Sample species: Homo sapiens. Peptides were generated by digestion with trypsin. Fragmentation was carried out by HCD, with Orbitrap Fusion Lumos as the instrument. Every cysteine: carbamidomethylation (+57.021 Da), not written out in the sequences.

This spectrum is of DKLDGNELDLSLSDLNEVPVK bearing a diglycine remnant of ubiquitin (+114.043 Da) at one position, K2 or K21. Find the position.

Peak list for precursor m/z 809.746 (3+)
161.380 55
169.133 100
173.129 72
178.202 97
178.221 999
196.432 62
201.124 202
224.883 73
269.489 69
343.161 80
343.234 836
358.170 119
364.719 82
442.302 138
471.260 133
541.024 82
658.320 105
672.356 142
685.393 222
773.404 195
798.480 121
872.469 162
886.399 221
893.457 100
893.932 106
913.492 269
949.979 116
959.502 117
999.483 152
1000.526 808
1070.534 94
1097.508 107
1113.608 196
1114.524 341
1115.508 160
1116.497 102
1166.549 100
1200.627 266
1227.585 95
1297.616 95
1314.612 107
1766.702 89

The ions y3 at 343.234, y8 at 913.492 and y9 at 1000.526 fit K2 and not K21. The site turns out to be K2: DK(gg)LDGNELDLSLSDLNEVPVK.

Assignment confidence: 99%
Ions assigned: 173.13 -> int(LS-CO) | 201.12 -> int(LS) | 343.16 -> int(DLN) | 343.23 -> y3 | 358.17 -> b2 | 442.30 -> y4 | 471.26 -> b3 | 685.39 -> y6 | 798.48 -> y7 | 886.40 -> b7 | 913.49 -> y8 | 999.48 -> b8 | 1000.53 -> y9 | 1113.61 -> y10 | 1200.63 -> y11 | 1227.59 -> b10 | 1297.62 -> b11-NH3 | 1314.61 -> b11